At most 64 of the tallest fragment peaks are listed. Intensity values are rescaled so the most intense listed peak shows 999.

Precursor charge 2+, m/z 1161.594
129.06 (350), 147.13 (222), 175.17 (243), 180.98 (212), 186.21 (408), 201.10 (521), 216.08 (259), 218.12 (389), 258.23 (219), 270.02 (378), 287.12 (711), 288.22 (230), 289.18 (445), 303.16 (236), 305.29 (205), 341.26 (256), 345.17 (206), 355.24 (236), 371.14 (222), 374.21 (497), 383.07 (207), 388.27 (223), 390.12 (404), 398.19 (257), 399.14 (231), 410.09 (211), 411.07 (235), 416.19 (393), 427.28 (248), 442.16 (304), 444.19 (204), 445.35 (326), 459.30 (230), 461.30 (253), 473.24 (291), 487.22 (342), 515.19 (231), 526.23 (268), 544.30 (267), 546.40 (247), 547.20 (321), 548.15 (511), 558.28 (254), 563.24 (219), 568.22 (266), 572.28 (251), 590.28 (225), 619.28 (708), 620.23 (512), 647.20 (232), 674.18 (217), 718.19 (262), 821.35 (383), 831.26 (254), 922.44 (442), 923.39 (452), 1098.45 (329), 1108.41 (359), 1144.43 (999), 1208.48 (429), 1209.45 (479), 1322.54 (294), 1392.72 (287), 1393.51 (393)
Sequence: LSSQAADSAVAITK[Carbamidomethyl]TSDGTATAAK
ID confidence: 75%
Measured neutral mass: 2321.173 Da
Peaks accounted for: 147.13 = y1, 218.12 = y2, 289.18 = y3, 390.12 = y4, 461.30 = y5, 619.28 = y7, 821.35 = y9, 922.44 = y10, 1208.48 = y12, 1392.72 = y14, 201.10 = b2, 416.19 = b4, 487.22 = b5, 558.28 = b6, 831.26 = b9, 129.06 = y1-H2O, 444.19 = y5-NH3, 544.30 = y6-H2O, 270.02 = b3-H2O, 398.19 = b4-H2O, 388.27 = a4, 459.30 = a5

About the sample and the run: Sampled organism(s): Salmonella phage SPN3US. Conditions of this sample: material: cells; medium: M9CA medium with glucose. Cleavage enzyme: trypsin. Instrument = Orbitrap Fusion Lumos. Fragment masses are of low resolution, good to about 0.5 m/z.